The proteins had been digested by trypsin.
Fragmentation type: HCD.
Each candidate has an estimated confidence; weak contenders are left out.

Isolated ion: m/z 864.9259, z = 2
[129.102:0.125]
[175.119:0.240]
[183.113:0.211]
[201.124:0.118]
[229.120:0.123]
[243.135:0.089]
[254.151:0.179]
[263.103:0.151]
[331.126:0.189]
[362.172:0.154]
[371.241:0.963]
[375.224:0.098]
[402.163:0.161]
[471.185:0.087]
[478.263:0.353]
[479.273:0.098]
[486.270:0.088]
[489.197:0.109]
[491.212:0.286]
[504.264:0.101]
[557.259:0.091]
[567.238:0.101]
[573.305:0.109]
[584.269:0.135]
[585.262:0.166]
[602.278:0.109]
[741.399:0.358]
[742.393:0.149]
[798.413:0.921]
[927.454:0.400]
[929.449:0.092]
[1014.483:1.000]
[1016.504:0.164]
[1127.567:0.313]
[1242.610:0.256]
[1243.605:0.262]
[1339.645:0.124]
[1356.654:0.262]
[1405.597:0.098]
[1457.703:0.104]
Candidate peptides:
* ISATNDLSEGPASDPVR, probability 0.99
PTMs: none; Calculated monoisotopic mass: 1727.8326 Da; Error: +2.7 ppm; Explained intensity: 73%; Measured neutral mass: 1727.837 Da; Residues the ladder does not order: I1-S2, P11-A12, P15-V16
Fragment matches:
1014.483 → y10
371.241 → y3
798.413 → y8
927.454 → y9
741.399 → y7
1127.567 → y11
1356.654 → y13
1243.605 → y12 isotope
1242.610 → y12
175.119 → y1
183.113 → b2-18
331.126 → TND internal
254.151 → b3-18
585.262 → b6-17
402.163 → ATND internal
584.269 → b6-18
229.120 → DL internal
201.124 → b2
573.305 → y5
602.278 → b6
1457.703 → y14
486.270 → y4